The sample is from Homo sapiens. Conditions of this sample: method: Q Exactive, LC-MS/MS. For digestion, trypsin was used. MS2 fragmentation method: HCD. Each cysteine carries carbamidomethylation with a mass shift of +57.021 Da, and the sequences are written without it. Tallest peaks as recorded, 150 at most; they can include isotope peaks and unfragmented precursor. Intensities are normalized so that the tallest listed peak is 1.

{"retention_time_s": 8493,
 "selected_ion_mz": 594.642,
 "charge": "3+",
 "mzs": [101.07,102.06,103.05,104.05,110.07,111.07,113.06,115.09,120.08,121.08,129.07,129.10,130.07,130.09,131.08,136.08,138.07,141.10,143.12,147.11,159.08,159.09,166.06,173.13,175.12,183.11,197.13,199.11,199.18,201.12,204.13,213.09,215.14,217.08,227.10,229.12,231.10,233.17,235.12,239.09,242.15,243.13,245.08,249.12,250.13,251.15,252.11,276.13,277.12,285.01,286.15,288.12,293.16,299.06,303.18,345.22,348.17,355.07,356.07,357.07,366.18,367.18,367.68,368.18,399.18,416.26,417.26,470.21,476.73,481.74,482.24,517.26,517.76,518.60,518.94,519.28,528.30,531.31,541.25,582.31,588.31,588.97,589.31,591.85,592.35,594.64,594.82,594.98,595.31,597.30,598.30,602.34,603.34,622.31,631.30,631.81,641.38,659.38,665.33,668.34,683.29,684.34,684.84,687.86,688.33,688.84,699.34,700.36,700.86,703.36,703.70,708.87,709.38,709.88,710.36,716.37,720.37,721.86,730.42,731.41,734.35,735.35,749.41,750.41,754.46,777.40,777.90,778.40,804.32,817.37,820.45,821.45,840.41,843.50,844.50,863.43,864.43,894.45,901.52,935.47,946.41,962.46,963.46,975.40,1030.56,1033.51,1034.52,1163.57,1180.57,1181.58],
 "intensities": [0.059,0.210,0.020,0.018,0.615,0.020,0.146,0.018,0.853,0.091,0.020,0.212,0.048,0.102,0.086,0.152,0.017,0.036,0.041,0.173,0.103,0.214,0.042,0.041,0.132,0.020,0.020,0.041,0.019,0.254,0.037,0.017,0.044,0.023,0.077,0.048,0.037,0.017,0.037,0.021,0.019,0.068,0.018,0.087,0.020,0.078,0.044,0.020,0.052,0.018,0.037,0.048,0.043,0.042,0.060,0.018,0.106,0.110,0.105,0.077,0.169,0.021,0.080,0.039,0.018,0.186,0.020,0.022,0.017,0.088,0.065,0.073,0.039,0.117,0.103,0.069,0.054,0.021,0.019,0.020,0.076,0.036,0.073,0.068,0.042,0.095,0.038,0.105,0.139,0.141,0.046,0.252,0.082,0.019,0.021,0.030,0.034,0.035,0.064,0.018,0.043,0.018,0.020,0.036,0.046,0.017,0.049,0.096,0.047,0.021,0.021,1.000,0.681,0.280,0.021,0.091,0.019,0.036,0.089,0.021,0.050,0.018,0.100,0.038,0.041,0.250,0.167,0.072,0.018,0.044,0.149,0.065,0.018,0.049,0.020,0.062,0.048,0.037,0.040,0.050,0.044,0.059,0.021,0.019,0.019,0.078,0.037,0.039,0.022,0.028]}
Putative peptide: DLHPRDIDAFWLQR, high
Molecular formula: C81H120N24O22; Intensity explained: 65%; From protein: U5 small nuclear ribonucleoprotein 200 kDa helicase (SNRNP200, O75643); Precursor neutral mass: 1780.904 Da; Order not shown by the fragments: D1-L2, P4-R5
Explained peaks: [(101.07, "Q immonium"), (110.07, "H immonium"), (111.07, "H immonium iso1"), (120.08, "F immonium"), (121.08, "F immonium iso1"), (159.09, "W immonium"), (175.12, "y1"), (201.12, "a2"), (229.12, "b2"), (235.12, "int(HP)"), (242.15, "int(LQ)"), (251.15, "int(LH)"), (286.15, "y2-NH3"), (293.16, "y4-NH3^2+"), (303.18, "y2"), (348.17, "b3-H2O"), (366.18, "b3"), (367.18, "b3 iso1"), (367.68, "b6^2+"), (416.26, "y3"), (417.26, "y3 iso1"), (481.74, "b8^2+"), (482.24, "b8^2+ iso1"), (517.26, "b9^2+"), (518.60, "y12^3+"), (518.94, "y12^3+ iso1"), (519.28, "y12^3+ iso2"), (588.97, "precursor-NH3^3+"), (589.31, "precursor-NH3^3+ iso1"), (594.64, "precursor^3+"), (594.98, "precursor^3+ iso1"), (595.31, "precursor^3+ iso2"), (597.30, "int(PRDID)"), (602.34, "y4"), (603.34, "y4 iso1"), (700.36, "y11-NH3^2+"), (700.86, "y11-NH3^2+ iso1"), (708.87, "y11^2+"), (709.38, "y11^2+ iso1"), (709.88, "y11^2+ iso2"), (734.35, "b6"), (735.35, "b6 iso1"), (749.41, "y5"), (750.41, "y5 iso1"), (777.40, "y12^2+"), (777.90, "y12^2+ iso1"), (778.40, "y12^2+ iso2"), (820.45, "y6"), (821.45, "y6 iso1"), (935.47, "y7"), (962.46, "b8"), (963.46, "b8 iso1"), (1030.56, "y8-H2O"), (1033.51, "b9"), (1034.52, "b9 iso1"), (1163.57, "y9"), (1180.57, "b10")]